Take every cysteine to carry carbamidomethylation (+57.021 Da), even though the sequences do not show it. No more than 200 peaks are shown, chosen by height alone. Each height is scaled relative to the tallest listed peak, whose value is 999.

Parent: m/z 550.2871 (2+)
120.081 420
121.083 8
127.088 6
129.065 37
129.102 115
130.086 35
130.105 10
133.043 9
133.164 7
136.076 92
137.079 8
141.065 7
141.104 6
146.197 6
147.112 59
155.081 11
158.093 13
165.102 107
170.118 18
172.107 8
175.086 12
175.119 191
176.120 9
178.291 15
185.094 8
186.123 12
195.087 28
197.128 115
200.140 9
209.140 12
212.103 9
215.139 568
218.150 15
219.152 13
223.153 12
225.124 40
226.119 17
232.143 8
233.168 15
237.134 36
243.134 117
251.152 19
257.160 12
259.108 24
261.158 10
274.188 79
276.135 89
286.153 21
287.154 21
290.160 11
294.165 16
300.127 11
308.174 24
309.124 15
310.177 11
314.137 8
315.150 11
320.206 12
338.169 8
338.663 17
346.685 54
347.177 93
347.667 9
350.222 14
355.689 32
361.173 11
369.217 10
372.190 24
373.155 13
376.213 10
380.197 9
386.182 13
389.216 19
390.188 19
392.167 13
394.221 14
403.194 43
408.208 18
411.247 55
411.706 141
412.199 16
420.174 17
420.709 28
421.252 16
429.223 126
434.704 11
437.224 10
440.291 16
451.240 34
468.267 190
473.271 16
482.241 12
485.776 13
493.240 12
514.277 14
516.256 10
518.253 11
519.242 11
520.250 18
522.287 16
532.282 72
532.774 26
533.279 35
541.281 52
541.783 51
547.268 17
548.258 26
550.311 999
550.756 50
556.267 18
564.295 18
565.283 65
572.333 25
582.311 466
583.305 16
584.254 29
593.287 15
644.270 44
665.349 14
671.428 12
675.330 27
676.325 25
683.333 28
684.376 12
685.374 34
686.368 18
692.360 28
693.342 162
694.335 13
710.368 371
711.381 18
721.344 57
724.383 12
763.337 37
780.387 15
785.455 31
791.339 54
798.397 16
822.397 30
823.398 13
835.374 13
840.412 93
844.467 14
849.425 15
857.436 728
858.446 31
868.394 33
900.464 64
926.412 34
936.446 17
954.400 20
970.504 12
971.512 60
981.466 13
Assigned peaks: 175.119: y1 +R, 274.188: y2 +V, 411.247: y3 +H, 468.267: y4 +G, 582.311: y5 +N, 710.368: y6 +Q, 355.689: y6^2, 857.436: y7 +F, 429.223: y7^2, 243.134: b2 +EI, 158.093: y1-NH3, 257.160: y2-NH3, 394.221: y3-NH3, 451.240: y4-NH3, 565.283: y5-NH3, 693.342: y6-NH3, 347.177: y6-NH3^2, 840.412: y7-NH3, 420.709: y7-NH3^2, 225.124: b2-H2O, 372.190: b3-H2O, 215.139: a2, 541.281: p-H2O^2, 195.087: internal GH, 209.140: internal HV-CO, 237.134: internal HV, 261.158: internal IF, 276.135: internal FQ, 389.216: internal IFQ, 120.081: immonium F, 121.083: immonium F isotope, 176.120: y1 isotope, 541.783: p-H2O^2 isotope, 858.446: y7 isotope
Peptide: EIFQNGHVR
Posterior probability: 99%
PTMs: none
Protein match: Tryptophan 2,3-dioxygenase (Tdo2, P48776)
Taxon: Mus musculus

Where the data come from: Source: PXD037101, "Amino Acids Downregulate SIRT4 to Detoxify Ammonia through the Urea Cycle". The specimen is from Mus musculus. The study asks how amino acids regulate ammonia removal and shows that SIRT4 removes lysine carbamylation from ornithine transcarbamylase (OTC K307) to inactivate it. These two runs are carbamyl-lysine-enriched peptide analyses of mouse liver, used to screen for carbamylated proteins. Conditions of this sample: material: liver; extract: carbamyl-lysine peptide immunoenrichment. The peptides result from digestion with trypsin. Note that the data were acquired on Orbitrap Fusion Lumos with HCD fragmentation.